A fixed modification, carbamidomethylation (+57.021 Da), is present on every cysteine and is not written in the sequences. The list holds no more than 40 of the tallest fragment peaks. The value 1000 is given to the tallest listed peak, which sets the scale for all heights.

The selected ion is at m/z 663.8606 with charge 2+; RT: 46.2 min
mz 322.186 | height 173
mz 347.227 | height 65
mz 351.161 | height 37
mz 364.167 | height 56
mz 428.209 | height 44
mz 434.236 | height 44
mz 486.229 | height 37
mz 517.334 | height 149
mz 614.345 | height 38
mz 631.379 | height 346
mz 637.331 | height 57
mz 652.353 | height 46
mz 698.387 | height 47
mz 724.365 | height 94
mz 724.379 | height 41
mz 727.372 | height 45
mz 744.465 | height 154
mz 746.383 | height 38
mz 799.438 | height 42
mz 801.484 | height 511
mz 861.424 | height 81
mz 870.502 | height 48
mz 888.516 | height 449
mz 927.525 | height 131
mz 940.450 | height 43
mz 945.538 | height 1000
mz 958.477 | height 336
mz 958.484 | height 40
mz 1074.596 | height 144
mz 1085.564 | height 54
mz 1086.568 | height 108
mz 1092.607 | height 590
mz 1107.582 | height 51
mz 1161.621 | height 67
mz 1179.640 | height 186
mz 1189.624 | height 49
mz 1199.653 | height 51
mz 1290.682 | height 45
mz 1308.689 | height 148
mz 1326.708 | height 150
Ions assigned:
347.227: y3 +VTK
517.334: y5 +GL
631.379: y6 +N
744.465: y7 +I
801.484: y8 +G
888.516: y9 +S
945.538: y10 +G
1092.607: y11 +F
1179.640: y12 +S
870.502: y9-H2O
927.525: y10-H2O
1074.596: y11-H2O
1161.621: y12-H2O
364.167: b3-H2O
1326.708: parent
Sequence: FSFGSGINGLVTK (prob. 99%)
Mods: none
Chemical formula: C61H95N15O18
Precursor error: +6.5 ppm
Share of listed intensity explained: 69%
Bond coverage: 9 of 12
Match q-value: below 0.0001
Protein match: Outer membrane lipoprotein carrier protein LolA (D1631_10595, A0A3M7LB71)
Residues: 51-63
Protein's organism: Chryseobacterium nematophagum
Precursor neutral mass: 1325.707 Da
Stretches of unproven order: G9-L10, V11-K13

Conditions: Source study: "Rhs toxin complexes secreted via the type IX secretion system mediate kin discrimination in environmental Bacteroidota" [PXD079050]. The sample originates from Chryseobacterium nematophagum. The sample: material: culture supernatant (secreted proteins); time: overnight culture; extract: TCA precipitation. The protease here was trypsin. Note that the instrument was timsTOF HT.